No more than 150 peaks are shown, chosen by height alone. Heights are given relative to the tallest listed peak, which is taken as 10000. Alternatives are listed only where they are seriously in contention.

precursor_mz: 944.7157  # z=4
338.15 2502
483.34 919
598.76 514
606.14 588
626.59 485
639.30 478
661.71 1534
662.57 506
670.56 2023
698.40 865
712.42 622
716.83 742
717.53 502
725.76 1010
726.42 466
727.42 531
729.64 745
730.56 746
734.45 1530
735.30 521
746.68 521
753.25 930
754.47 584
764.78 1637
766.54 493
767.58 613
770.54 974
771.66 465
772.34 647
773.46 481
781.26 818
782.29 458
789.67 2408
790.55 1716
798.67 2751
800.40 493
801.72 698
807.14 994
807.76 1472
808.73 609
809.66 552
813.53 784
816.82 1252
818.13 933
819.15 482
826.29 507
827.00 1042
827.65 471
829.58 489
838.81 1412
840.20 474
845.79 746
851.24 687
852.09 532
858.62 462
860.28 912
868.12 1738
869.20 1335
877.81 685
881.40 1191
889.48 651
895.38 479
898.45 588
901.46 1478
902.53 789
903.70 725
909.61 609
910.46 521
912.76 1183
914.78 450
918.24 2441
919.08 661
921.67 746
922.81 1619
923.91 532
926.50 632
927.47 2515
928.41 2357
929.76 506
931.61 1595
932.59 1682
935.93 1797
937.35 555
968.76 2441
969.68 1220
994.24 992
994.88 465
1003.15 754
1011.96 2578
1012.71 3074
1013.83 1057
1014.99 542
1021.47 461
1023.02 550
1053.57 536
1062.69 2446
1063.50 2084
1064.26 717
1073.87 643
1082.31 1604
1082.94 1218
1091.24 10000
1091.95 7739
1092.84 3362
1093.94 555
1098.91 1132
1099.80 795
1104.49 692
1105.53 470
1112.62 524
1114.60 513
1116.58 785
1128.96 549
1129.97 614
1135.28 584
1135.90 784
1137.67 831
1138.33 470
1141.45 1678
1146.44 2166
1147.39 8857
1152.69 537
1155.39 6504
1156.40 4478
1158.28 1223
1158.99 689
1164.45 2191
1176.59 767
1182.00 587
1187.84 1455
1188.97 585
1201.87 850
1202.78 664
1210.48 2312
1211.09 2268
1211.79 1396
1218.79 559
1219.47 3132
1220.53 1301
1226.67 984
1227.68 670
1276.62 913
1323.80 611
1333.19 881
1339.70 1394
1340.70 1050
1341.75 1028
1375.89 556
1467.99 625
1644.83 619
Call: SKAPVSQQTNANLQQGTSTTTTQEVAGTGHWIDYR
Certainty: very strong, 99%
Modified residues: none; Monoisotopic mass: 3774.8198 Da; Error: +3.7 ppm; Bonds covered: 15 of 34; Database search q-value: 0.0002; Protein match: Conjugal transfer protein TraT (BAE27_11860, A0A1E7YWM8); Location: 181-215; Species: Acidithiobacillus caldus; Residues whose order the peaks leave open: S1-V5, S6-Q7, N10-A11, T19-A26, G27-G29, H30-D33, Y34-R35
Peak labels: 338.15 [y2] | 889.48 [y6] | 1104.49 [y9] | 968.76 [y17++] | 1011.96 [y18++] | 1062.69 [y19++] | 1091.24 [y20++] | 1155.39 [y21++] | 770.54 [y21+++] | 1219.47 [y22++] | 483.34 [b5] | 698.40 [b7] | 826.29 [b8] | 927.47 [b9] | 1112.62 [b11] | 1226.67 [b12] | 1339.70 [b13] | 670.56 [b13++] | 798.67 [b15++] | 827.00 [b16++] | 1147.39 [b33+++] | 734.45 [b14++ or y5-H2O] | 912.76 [y25+++ or b18-NH3++] | 1105.53 [y9 isotope] | 1227.68 [b12 isotope] | 1340.70 [b13 isotope]

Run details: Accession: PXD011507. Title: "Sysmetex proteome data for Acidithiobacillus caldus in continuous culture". Taxon: Acidithiobacillus caldus. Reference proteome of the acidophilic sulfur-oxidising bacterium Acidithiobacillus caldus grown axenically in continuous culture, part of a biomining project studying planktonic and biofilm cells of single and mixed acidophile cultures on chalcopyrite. Acetone-precipitated proteins dissolved in urea/thiourea, reduced with DTT, alkylated with iodoacetamide, digested with LysC then trypsin, desalted on STAGE tips; nano-LC with a 180 min gradient, Orbitrap MS/MS, positive mode, data-dependent acquisition. Recorded for this sample: strain: DSM 8584; genome: GCF_000175575.2; setting: axenic continuous culture, 38 °C; medium: Mackintosh basal salt medium with 5 mM potassium tetrathionate, pH 2.0. Protease: trypsin. Fragmentation by CID; spectra measured on LTQ Orbitrap Elite. Fragment tolerance: 0.5 m/z.